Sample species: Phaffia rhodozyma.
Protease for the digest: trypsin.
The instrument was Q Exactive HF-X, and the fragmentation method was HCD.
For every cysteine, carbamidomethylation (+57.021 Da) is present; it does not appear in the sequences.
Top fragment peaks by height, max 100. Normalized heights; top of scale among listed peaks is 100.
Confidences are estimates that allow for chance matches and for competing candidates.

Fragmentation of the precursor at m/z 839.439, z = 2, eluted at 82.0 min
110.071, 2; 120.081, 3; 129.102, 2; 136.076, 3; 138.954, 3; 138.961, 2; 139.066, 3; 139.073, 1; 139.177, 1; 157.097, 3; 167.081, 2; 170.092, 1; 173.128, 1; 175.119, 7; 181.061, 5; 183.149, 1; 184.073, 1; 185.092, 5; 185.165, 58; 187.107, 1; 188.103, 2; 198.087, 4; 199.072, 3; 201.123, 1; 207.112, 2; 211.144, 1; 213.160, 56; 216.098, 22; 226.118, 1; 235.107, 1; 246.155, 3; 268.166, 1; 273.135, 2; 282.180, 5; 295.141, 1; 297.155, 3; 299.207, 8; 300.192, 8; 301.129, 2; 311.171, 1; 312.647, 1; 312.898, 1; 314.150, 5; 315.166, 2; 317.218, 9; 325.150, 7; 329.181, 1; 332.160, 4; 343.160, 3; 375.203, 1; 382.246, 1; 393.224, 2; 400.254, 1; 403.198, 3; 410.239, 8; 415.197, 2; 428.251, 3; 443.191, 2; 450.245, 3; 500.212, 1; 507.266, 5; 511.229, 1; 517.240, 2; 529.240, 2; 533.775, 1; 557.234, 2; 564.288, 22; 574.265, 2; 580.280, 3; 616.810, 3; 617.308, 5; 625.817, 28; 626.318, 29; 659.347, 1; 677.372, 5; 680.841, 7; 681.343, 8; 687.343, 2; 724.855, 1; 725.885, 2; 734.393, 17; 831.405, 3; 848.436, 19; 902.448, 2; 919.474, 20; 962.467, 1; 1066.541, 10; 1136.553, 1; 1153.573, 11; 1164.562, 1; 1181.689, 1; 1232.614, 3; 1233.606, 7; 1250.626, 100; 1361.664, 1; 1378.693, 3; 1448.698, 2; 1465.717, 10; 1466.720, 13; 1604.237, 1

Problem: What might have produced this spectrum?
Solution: LVSQPSFANGLGGGFAR
Posterior probability: 99%

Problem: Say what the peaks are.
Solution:
ion	m/z
y13	1250.626
a2	185.165
b2	213.160
y13++ isotope	626.318
y13++	625.817
int. SQ	216.098
y6	564.288
y10	919.474
y9	848.436
y8	734.393
y15 isotope	1466.720
y12	1153.573
y15	1465.717
y11	1066.541
b3	300.192
y14-H2O++ isotope	681.343
b4-H2O	410.239
y14-H2O++	680.841
y13-NH3	1233.606
y1	175.119
int. PS	185.092
y13-NH3++	617.308
b3-H2O	282.180
int. PSF-H2O	314.150
y7	677.372
y5	507.266
int. SQ-H2O	198.087
int. PSF	332.160
F immonium	120.081
int. VSQ-H2O	297.155
b4	428.251
y13-H2O	1232.614
int. PSFA	403.198
y14	1378.693
y9-NH3	831.405
y2	246.155
y4	450.245
int. PS-CO	157.097
y13-H2O++	616.810
y10-NH3	902.448
int. SQ-CO	188.103
y15-NH3	1448.698
int. PSFAN	517.240
int. VSQ	315.166
int. PS-H2O	167.081
int. SF-CO	207.112
y3	393.224
int. PSFANG	574.265
int. VS	187.107
int. QP	226.118
y11++	533.775
a4	400.254
y12-NH3	1136.553
y14-NH3	1361.664
int. SF	235.107
y15-NH3++	724.855

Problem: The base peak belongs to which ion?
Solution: m/z 1250.626 corresponds to y13, i.e. the last 13 residues (PSFANGLGGGFAR), charge 1+.

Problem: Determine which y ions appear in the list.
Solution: y1, y2, y3, y4, y5, y6, y7, y8, y9, y10, y11, y12, y13, y14 and y15.

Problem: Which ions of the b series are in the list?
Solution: b2, b3 and b4.

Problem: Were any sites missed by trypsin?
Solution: No, none.